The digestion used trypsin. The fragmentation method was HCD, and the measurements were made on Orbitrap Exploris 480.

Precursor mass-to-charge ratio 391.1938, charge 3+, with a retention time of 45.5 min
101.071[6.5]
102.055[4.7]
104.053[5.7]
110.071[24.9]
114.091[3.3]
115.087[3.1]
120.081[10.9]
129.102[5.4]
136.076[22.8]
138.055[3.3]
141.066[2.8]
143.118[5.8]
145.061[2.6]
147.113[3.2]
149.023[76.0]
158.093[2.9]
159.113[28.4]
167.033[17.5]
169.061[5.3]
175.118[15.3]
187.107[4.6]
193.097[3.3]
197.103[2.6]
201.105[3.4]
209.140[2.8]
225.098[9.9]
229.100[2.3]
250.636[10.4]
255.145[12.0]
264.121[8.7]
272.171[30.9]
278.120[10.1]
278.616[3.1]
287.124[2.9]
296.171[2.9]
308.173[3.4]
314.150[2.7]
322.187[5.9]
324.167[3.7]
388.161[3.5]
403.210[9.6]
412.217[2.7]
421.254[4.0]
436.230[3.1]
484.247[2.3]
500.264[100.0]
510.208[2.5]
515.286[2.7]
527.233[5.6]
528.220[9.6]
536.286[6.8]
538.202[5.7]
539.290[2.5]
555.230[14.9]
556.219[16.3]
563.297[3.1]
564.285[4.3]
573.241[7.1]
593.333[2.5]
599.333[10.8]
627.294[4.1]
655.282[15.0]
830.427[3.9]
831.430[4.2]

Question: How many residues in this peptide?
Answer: Length: 10 residues.

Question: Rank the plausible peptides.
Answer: QGYSHVPMPR (confidence 0.99)

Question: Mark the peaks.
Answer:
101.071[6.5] a1
102.055[4.7] unknown
104.053[5.7] imm. M
110.071[24.9] imm. H
114.091[3.3] unknown
115.087[3.1] unknown
120.081[10.9] unknown
129.102[5.4] unknown
136.076[22.8] imm. Y
138.055[3.3] unknown
141.066[2.8] unknown
143.118[5.8] unknown
145.061[2.6] unknown
147.113[3.2] unknown
149.023[76.0] unknown
158.093[2.9] a2
159.113[28.4] unknown
167.033[17.5] unknown
169.061[5.3] b2-NH3
175.118[15.3] y1
187.107[4.6] unknown
193.097[3.3] unknown
197.103[2.6] SH-CO internal
201.105[3.4] PM-CO internal
209.140[2.8] unknown
225.098[9.9] SH internal
229.100[2.3] PM internal
250.636[10.4] y4++
255.145[12.0] y2-NH3
264.121[8.7] unknown
272.171[30.9] y2
278.120[10.1] b5-H2O++
278.616[3.1] unknown
287.124[2.9] b5++
296.171[2.9] unknown
308.173[3.4] unknown
314.150[2.7] unknown
322.187[5.9] unknown
324.167[3.7] SHV internal
388.161[3.5] YSH internal
403.210[9.6] y3
412.217[2.7] y7++
421.254[4.0] unknown
436.230[3.1] unknown
484.247[2.3] unknown
500.264[100.0] y4
510.208[2.5] unknown
515.286[2.7] unknown
527.233[5.6] unknown
528.220[9.6] unknown
536.286[6.8] unknown
538.202[5.7] unknown
539.290[2.5] unknown
555.230[14.9] b5-H2O
556.219[16.3] b5-NH3
563.297[3.1] unknown
564.285[4.3] unknown
573.241[7.1] b5
593.333[2.5] unknown
599.333[10.8] y5
627.294[4.1] unknown
655.282[15.0] b6-NH3
830.427[3.9] unknown
831.430[4.2] unknown

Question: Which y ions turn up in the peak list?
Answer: y1, y2, y3, y4, y5 and y7.

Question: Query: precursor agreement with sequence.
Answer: Error -0.7 ppm vs. calculated m/z 391.1941.

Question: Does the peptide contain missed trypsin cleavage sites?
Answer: No missed sites.

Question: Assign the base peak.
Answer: m/z 500.264 is identified as y4, representing the last 4 residues (PMPR), charge 1+.